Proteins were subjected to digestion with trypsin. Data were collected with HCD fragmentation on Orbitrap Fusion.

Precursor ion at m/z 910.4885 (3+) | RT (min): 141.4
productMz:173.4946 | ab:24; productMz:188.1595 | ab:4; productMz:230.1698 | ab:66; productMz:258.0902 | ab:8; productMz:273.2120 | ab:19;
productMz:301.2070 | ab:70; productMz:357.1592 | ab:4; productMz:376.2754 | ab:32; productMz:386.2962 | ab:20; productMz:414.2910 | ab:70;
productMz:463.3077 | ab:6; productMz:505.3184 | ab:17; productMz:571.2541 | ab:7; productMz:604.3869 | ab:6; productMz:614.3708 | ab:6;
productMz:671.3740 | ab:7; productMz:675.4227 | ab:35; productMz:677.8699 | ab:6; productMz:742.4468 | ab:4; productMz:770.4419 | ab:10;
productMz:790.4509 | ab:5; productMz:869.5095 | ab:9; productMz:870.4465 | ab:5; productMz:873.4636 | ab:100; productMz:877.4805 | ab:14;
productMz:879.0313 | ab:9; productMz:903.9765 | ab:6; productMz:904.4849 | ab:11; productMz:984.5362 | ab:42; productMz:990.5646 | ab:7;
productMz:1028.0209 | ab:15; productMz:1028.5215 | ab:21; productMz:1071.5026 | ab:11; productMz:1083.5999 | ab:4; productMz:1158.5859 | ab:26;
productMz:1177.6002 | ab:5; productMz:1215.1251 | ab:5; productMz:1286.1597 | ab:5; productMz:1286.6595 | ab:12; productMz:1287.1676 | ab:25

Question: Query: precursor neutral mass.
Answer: 2728.444 Da = 3 × (m/z − 1.00728).

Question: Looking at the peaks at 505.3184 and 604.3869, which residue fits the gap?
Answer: The observed gap, 99.0685, agrees with the residue mass of valine (V), 99.0684.

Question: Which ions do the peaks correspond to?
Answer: y1 +K[+229.1629] 376.2754, y2 +E 505.3184, y3 +V 604.3869, y4 +A 675.4227, y5 +D 790.4509, y6 +S 877.4805, y7 +I 990.5646, y13++ 873.4636, y18++ 1158.5859, y19++ +L 1215.1251, b1 +[+229.1629]-A 301.2070, b2 +L 414.2910, b4 +PC[+57.0215] 671.3740, b5 +V 770.4419, b6 +V 869.5095, b7 +D 984.5362, b8 +V 1083.5999, b10++ +RD 677.8699, b13++ +EQQ 870.4465, b16++ +ISD 1028.0209, b19++ +AVE 1177.6002, a1 273.2120, a2 386.2962, a5 742.4468, precursor-H2O+++ 904.4849, int. PC[+57.0215] 258.0902, int. PC[+57.0215]V 357.1592, int. PC[+57.0215]VVD 571.2541, cleaved tag 230.1698, b16++ iso1 1028.5215

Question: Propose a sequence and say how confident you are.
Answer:
1. [+229.1629]-ALPC[+57.0215]VVDVRDEQQISDAVEK[+229.1629] | firm

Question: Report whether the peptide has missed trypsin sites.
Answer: The sequence shows 1: after R9.

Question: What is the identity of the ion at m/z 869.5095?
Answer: For m/z 869.5095, the assignment is b6: the first 6 residues (ALPCVV), charge 1+.